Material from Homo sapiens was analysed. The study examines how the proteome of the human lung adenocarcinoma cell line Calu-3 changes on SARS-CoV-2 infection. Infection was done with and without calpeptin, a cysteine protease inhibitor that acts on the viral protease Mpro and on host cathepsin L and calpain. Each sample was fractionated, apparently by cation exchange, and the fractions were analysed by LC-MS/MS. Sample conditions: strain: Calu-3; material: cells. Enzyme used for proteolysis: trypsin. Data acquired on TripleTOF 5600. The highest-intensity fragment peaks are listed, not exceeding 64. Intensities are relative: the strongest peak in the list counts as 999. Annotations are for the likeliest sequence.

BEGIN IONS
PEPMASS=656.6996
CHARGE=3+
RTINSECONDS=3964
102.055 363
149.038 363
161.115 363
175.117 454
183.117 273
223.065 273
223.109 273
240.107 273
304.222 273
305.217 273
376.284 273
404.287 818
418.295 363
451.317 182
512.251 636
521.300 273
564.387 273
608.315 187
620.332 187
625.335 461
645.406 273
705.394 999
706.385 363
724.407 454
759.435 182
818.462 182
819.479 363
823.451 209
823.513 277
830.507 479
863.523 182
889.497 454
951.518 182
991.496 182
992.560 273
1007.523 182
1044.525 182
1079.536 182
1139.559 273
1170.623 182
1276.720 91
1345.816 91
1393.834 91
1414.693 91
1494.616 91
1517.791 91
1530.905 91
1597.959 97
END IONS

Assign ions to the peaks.
175.117 is y1 | 512.251 is y4 | 625.335 is y5 | 724.407 is y6 | 823.451 is y7 | 951.518 is y8 | 404.287 is b1 | 705.394 is b3 | 818.462 is b4 | 889.497 is b5 | 608.315 is y5-NH3 | 706.385 is y6-H2O | 376.284 is a1

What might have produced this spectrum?
(itraq8)-VWDLAQQVVLSSYR - confident

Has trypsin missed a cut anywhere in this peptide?
Missed sites: 0.

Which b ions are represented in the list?
b1, b3, b4 and b5.

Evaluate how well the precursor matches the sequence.
Theory gives m/z 656.7000; the error is then -0.7 ppm.

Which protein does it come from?
Methylosome protein WDR77 (WDR77, Q9BQA1), residues 151 to 164.